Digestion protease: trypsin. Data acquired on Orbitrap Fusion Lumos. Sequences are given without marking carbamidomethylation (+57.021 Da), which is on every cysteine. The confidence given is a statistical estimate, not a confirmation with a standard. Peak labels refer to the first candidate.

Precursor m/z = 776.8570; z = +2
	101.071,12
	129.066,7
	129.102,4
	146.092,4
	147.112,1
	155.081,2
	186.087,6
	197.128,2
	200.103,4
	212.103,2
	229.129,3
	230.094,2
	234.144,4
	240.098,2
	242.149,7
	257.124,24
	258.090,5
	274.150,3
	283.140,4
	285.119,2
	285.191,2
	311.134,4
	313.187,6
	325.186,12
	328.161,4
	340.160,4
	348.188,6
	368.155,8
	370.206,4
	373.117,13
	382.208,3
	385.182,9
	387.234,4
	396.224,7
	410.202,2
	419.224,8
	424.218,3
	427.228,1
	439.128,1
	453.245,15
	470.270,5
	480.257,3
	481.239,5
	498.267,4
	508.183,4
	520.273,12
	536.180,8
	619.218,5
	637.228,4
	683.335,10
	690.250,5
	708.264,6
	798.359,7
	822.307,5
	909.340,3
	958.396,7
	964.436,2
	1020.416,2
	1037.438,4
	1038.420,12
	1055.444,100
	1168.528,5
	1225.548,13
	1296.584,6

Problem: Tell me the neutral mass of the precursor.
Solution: Taking the proton mass 1.00728 off the m/z and then multiplying by 2 gives 1551.699 Da.

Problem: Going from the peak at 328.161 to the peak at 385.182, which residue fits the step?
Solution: The gap comes to 57.021. The residue that fits is glycine (G), residue mass 57.021.

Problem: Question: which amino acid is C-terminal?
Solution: K, lysine.

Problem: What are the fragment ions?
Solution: 147.112 = y1 +K | 234.144 = y2 +S | 348.188 = y3 +N | 419.224 = y4 +A | 520.273 = y5 +T | 683.335 = y6 +Y | 798.359 = y7 +D | 958.396 = y8 +C | 1055.444 = y9 +P | 1168.528 = y10 +L | 1225.548 = y11 +G | 1296.584 = y12 +A | 129.066 = b2 +AG | 257.124 = b3 +Q | 328.161 = b4 +A | 385.182 = b5 +G | 498.267 = b6 +L | 129.102 = y1-H2O | 1037.438 = y9-H2O | 1038.420 = y9-NH3 | 240.098 = b3-NH3 | 311.134 = b4-NH3 | 368.155 = b5-NH3 | 480.257 = b6-H2O | 481.239 = b6-NH3 | 101.071 = a2 | 229.129 = a3 | 470.270 = a6 | 186.087 = int GQ | 200.103 = int QA | 230.094 = int PC-CO | 242.149 = int AGL | 258.090 = int PC | 370.206 = int QAGL | 373.117 = int PCD | 439.128 = int CDY | 536.180 = int PCDY | 637.228 = int PCDYT | 708.264 = int PCDYTA

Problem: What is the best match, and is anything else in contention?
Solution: AGQAGLPCDYTANSK
Certainty: 99%

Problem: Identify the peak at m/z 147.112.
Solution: At m/z 147.112: y1, corresponding to the last residue (K), charge 1+.

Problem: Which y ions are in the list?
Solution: y1, y2, y3, y4, y5, y6, y7, y8, y9, y10, y11 and y12.